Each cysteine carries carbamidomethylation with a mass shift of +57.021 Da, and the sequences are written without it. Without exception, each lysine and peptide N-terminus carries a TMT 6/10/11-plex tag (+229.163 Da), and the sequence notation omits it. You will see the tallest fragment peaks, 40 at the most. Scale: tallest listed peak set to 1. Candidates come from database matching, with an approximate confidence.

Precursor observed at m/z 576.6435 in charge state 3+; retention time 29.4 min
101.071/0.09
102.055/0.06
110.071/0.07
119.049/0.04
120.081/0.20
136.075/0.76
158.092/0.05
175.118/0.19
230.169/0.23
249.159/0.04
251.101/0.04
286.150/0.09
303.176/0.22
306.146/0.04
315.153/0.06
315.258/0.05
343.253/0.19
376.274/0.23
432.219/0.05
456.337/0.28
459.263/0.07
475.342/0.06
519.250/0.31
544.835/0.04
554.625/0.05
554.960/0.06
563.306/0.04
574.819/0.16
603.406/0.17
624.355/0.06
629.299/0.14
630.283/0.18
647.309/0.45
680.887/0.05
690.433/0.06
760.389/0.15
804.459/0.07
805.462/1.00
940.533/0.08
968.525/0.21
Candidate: LLFSDYIQSEQR [99%]
Mass error: -0.4 ppm
What each peak is:
101.071/0.09 Imm-Q
102.055/0.06 Imm-E
110.071/0.07 unknown
119.049/0.04 unknown
120.081/0.20 Imm-F
136.075/0.76 Imm-Y
158.092/0.05 y1-NH3
175.118/0.19 y1
230.169/0.23 whole tag
249.159/0.04 unknown
251.101/0.04 unknown
286.150/0.09 y2-NH3
303.176/0.22 y2
306.146/0.04 unknown
315.153/0.06 y5-H2O^2
315.258/0.05 a1
343.253/0.19 b1
376.274/0.23 unknown
432.219/0.05 y3
456.337/0.28 b2
459.263/0.07 unknown
475.342/0.06 unknown
519.250/0.31 y4
544.835/0.04 unknown
554.625/0.05 unknown
554.960/0.06 unknown
563.306/0.04 unknown
574.819/0.16 unknown
603.406/0.17 b3
624.355/0.06 unknown
629.299/0.14 y5-H2O
630.283/0.18 y5-NH3
647.309/0.45 y5
680.887/0.05 unknown
690.433/0.06 b4
760.389/0.15 y6
804.459/0.07 unknown
805.462/1.00 b5
940.533/0.08 a6
968.525/0.21 b6

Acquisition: Biological source: Gallus gallus. Sample conditions: strain: specific-pathogen-free chicken; material: bursa of Fabricius; fraction: 5. Protease for the digest: trypsin. Peptides were fragmented with HCD and the spectra were recorded on Q Exactive Plus.